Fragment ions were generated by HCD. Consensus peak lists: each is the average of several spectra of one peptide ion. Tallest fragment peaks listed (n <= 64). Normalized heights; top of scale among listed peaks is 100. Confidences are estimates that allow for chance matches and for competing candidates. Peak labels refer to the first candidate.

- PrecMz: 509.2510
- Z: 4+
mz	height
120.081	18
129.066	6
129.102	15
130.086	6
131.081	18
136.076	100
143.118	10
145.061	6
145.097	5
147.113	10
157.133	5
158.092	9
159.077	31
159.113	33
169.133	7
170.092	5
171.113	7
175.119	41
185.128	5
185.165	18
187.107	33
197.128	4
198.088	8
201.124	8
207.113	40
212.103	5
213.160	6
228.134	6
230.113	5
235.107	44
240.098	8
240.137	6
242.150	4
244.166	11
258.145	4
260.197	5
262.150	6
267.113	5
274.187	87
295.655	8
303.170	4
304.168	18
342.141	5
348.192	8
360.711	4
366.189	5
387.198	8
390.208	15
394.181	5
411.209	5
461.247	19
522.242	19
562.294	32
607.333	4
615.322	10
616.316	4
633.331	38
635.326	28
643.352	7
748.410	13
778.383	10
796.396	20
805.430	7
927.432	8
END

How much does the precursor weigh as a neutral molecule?
2032.975 Da, from (m/z − 1.00728) × 4.

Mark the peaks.
175.12 is y1 | 262.15 is y2 | 390.21 is y3 | 461.25 is y4 | 562.29 is y5 | 633.33 is y6 | 796.40 is y7 | 927.43 is y8 | 394.18 is b4 | 522.24 is b5 | 635.33 is b6 | 748.41 is b7 | 805.43 is b8 | 158.09 is y1-NH3 | 615.32 is y6-H2O | 778.38 is y7-H2O | 240.10 is b3-NH3 | 366.19 is a4 | 607.33 is a6 | 143.12 is internal IG-CO | 145.06 is internal GS | 171.11 is internal IG | 207.11 is internal YA-CO | 235.11 is internal YA | 240.14 is internal IGS-H2O | 242.15 is internal QI | 258.15 is internal IGS | 136.08 is Imm-Y | 616.32 is y6-H2O M+1

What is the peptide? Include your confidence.
AANHQIIGSSQMYATAQSR (99%)

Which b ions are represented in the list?
b4, b5, b6, b7 and b8.

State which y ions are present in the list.
y1, y2, y3, y4, y5, y6, y7 and y8.

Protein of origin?
UPF0339 protein YegP (yegP, P76402), residues 72 to 90.

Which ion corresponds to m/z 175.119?
The peak at m/z 175.119 is assigned to y1, which represents the last residue (R), charge 1+.